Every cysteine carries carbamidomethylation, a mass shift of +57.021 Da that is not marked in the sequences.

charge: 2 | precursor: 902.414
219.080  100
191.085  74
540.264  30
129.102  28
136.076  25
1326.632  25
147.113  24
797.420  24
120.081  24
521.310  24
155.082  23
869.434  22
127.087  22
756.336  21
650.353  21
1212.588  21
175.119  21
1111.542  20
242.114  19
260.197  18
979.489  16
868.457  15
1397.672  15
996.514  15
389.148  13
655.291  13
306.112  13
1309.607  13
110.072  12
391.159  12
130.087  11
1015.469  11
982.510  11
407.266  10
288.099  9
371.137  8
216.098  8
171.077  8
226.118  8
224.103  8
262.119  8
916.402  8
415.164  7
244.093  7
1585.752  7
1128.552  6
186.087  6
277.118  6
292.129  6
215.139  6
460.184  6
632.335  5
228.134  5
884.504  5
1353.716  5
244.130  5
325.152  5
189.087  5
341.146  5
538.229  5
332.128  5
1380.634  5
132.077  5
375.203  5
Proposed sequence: M[Oxidation]ASTANTDQAFENFLK
Est. probability: 0.99
Other contenders: none
Mods: oxidation on M1
Formula: C77H118N20O28S
Backbone bonds with an ion: 14 of 15
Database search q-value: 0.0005
Neutral mass: 1802.813 Da
Interpreted peaks: y1 147.113, y2 260.197, y3 407.266, y4 521.310, y5 650.353, y6 797.420, y7 868.457, y8 996.514, y9 1111.542, y10 1212.588, y11 1326.632, y12 1397.672, y14 1585.752, b2 219.080, b3 306.112, y1-H2O 129.102, y1-NH3 130.087, y5-H2O 632.335, y8-NH3 979.489, y11-NH3 1309.607, y12-NH3 1380.634, b2-CH4SO 155.082, b3-CH4SO 242.114, b3-H2O 288.099, b4-H2O 389.148, b5-H2O 460.184, a2 191.085, internal ST-H2O 171.077, internal AN 186.087, internal ST 189.087, internal NT 216.098, internal DQ 244.093, internal NF 262.119, internal FE 277.118, internal NFL 375.203, internal FEN 391.159, internal FENF 538.229, immonium F 120.081

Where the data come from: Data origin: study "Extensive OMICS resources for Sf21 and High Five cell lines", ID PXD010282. The study covers Spodoptera frugiperda and Trichoplusia ni. Conditions of this sample: strain: Sf21; material: cells; extract: tryptic peptides, high pH reversed-phase prefractionated; method: MaxQuant Andromeda peak list, HCD FTMS. Enzyme: trypsin. Processing: isotope clusters collapsed and converted to charge 1; other peaks left as measured.